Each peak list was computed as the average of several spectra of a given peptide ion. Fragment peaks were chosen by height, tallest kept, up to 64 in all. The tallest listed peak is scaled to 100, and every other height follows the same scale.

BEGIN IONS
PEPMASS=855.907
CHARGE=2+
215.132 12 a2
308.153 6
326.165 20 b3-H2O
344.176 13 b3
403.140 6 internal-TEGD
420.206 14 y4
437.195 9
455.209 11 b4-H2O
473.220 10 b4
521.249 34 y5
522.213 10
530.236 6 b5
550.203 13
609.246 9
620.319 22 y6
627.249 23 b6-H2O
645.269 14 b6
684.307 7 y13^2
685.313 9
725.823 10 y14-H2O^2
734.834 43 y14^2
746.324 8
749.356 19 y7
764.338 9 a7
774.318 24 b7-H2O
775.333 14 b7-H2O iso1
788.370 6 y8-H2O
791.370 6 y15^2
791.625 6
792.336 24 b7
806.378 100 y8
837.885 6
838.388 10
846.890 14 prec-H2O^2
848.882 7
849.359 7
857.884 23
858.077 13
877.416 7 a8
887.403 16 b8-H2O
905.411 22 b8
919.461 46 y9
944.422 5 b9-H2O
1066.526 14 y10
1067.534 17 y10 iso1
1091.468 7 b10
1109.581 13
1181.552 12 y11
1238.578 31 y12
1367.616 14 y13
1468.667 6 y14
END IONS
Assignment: EITEGDFLGEVTGSEK (prob. 0.99)
Explained intensity: 81%

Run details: Organism(s): Zea mays. Peptides were fragmented with CID.